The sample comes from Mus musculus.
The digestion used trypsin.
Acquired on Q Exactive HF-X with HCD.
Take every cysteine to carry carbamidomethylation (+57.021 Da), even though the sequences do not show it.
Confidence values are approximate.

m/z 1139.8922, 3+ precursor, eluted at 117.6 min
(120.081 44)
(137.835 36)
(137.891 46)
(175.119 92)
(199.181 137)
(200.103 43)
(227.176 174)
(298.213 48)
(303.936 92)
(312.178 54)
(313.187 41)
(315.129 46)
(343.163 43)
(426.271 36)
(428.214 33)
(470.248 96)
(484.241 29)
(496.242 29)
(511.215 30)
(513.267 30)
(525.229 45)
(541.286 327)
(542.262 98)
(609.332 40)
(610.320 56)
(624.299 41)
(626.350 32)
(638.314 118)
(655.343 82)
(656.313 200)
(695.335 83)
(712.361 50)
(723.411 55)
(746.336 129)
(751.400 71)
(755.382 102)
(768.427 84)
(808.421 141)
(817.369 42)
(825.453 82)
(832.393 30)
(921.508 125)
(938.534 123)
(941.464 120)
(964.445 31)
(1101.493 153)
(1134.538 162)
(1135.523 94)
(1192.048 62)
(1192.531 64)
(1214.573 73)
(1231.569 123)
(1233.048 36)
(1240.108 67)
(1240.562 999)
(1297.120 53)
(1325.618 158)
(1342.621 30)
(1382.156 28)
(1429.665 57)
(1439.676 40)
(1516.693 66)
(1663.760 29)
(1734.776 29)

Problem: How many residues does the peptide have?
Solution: 31 residues long.

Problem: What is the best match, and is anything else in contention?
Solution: ILAQDNLGLPN(+0.98)GLTFDAFSSQLCWVDAGTHR (probable)

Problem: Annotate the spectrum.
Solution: immonium F 120.081, y1+ 175.119, a2+ 199.181, AQ internal 200.103, b2+ 227.176, b3+ 298.213, y2+ 312.178, LAQ internal 313.187, AQD internal 315.129, DNL internal 343.163, b4+ 426.271, LAQD internal 428.214, y4+ 470.248, PN(+0.98)GLT internal 484.241, y5+ 541.286, b6-NH3+ 638.314, b6+ 655.343, y6+ 656.313, b7-NH3+ 751.400, y7+ 755.382, b7+ 768.427, b8-NH3+ 808.421, b8+ 825.453, y14++ 832.393, b9-NH3+ 921.508, b9+ 938.534, y8+ 941.464, y9+ 1101.493, y20++ 1134.538, y21++ 1192.048, y10+ 1214.573, y22-H2O++ 1231.569, y22++ 1240.562, y23++ 1297.120, y24++ 1325.618, y11+ 1342.621, y25++ 1382.156, y12+ 1429.665, y13+ 1516.693, y14+ 1663.760

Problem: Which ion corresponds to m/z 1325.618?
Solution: That's y24++ at m/z 1325.618, in other words the last 24 residues (GLPNGLTFDAFSSQLCWVDAGTHR), charge 2+.